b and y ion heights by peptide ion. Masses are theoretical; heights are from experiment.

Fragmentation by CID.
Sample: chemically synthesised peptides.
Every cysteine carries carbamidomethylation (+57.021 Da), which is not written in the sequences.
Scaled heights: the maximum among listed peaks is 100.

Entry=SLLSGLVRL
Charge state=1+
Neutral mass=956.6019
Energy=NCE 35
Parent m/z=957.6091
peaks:
288.203; 2% y2
314.207; 2% b3
387.271; 4% y3
401.239; 2% b4
458.261; 9% b5
500.355; 3% y4
557.377; 16% y5
571.345; 19% b6
644.409; 11% y6
670.413; 13% b7
757.493; 6% y7
826.515; 100% b8
870.577; 3% y8
$$$$

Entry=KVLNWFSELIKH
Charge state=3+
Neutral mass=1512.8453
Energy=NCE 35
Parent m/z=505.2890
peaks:
156.077; 30% y1
199.132; 5% y3^2+
228.171; 6% b2
284.172; 16% y2
320.195; 5% y5^2+
321.192; 2% b5^2+
341.255; 8% b3
394.726; 2% b6^2+
397.256; 23% y3
437.245; 14% y7^2+
438.242; 28% b7^2+
455.298; 11% b4
510.340; 27% y4
559.306; 5% b9^2+
587.306; 14% y9^2+
615.848; 3% b10^2+
639.382; 27% y5
641.377; 41% b5
643.848; 70% y10^2+
693.382; 94% y11^2+
726.414; 100% y6
788.445; 17% b6
873.483; 14% y7
875.477; 8% b7
1004.520; 14% b8
1059.562; 3% y8
1117.604; 6% b9
1173.605; 2% y9
1230.688; 16% b10
$$$$

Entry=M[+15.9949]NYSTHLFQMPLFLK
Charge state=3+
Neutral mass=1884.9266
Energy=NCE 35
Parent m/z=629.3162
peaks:
260.197; 3% y2
260.678; 5% y4^2+
262.086; 13% b2
309.205; 7% y5^2+
374.725; 3% y6^2+
375.647; 6% b6^2+
407.265; 8% y3
425.149; 13% b3
432.189; 9% b7^2+
438.754; 5% y7^2+
505.724; 7% b8^2+
512.181; 31% b4
520.349; 6% y4
568.830; 7% y9^2+
569.753; 29% b9^2+
617.402; 100% y5
637.360; 1% y10^2+
683.800; 3% b11^2+
687.884; 13% y11^2+
731.400; 48% y12^2+
740.342; 5% b12^2+
748.443; 37% y6
750.288; 11% b6
812.931; 77% y13^2+
813.876; 11% b13^2+
863.372; 10% b7
870.418; 17% b14^2+
876.501; 44% y7
1010.440; 6% b8
1023.570; 37% y8
1136.654; 3% y9
1138.499; 3% b9
1269.539; 2% b10
$$$$

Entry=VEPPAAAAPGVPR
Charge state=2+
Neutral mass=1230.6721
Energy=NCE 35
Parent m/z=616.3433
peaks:
502.288; 100% y11^2+
525.314; 2% y5
707.372; 2% b8
1003.568; 2% y11
$$$$

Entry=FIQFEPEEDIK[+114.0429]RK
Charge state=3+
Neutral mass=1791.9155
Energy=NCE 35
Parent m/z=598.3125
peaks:
261.160; 15% b2
389.218; 12% b3
451.756; 1% y6^2+
536.287; 2% b4
564.804; 22% y8^2+
629.325; 14% y9^2+
665.329; 3% b5
702.859; 99% y10^2+
766.889; 100% y11^2+
823.431; 3% y12^2+
823.912; 2% b12^2+
$$$$

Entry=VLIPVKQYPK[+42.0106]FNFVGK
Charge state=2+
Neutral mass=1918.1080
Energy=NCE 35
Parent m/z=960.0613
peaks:
326.244; 1% b3
450.271; 2% y4
564.314; 3% y5
699.382; 8% y11^2+
711.382; 3% y6
748.917; 1% y12^2+
778.519; 3% b7
797.443; 100% y13^2+
808.964; 4% b13^2+
853.985; 7% y14^2+
858.498; 1% b14^2+
881.488; 1% y7
910.527; 1% y15^2+
941.582; 8% b8
978.541; 20% y8
1141.604; 13% y9
1208.740; 1% b10
1269.663; 9% y10
1355.809; 2% b11
1397.758; 5% y11
1469.851; 1% b12
1593.879; 9% y13
1715.988; 1% b14
$$$$

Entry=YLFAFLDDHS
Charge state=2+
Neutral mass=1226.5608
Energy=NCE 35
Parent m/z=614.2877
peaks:
243.109; 2% y2
277.155; 26% b2
358.136; 3% y3
424.223; 17% b3
473.163; 20% y4
476.214; 8% y8^2+
495.260; 16% b4
561.766; 11% b9^2+
586.247; 61% y5
642.329; 12% b5
733.315; 52% y6
755.413; 13% b6
804.352; 39% y7
870.440; 3% b7
951.421; 100% y8
1064.505; 2% y9
$$$$